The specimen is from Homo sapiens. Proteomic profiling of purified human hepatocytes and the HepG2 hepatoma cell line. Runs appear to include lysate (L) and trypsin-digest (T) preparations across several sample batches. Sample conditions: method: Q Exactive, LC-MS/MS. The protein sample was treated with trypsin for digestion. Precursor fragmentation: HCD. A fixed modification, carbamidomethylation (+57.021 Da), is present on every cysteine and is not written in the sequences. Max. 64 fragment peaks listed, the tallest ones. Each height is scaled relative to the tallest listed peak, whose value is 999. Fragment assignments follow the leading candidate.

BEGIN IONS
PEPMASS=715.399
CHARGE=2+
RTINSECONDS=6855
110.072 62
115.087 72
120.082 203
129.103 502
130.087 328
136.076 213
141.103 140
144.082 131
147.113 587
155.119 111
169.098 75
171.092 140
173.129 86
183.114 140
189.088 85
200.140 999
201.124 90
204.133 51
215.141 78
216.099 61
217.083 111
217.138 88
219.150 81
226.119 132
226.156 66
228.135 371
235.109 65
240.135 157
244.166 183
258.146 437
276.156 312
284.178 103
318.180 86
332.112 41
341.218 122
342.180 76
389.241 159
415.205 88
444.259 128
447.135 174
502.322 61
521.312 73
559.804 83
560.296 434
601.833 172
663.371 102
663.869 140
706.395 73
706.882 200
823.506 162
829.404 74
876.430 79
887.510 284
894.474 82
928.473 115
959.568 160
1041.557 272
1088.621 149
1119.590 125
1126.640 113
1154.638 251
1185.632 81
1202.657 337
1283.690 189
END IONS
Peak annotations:
147.113 → y1
276.156 → y2
389.241 → y3
502.322 → y4
959.568 → y8
1088.621 → y9
1202.657 → y10
601.833 → y10++
228.135 → b2
342.180 → b3
829.404 → b7
415.205 → b7++
928.473 → b8
1041.557 → b9
1154.638 → b10
1283.690 → b11
129.103 → y1-H2O
130.087 → y1-NH3
258.146 → y2-H2O
1185.632 → y10-NH3
200.140 → a2
1126.640 → a10
706.395 → p-H2O++
706.882 → p-NH3++
What it could be:
1) NINEAMRVLIEK - 0.99
Modified residues: none
Explained intensity: 56%
Organism: Homo sapiens
Measured neutral mass: 1428.783 Da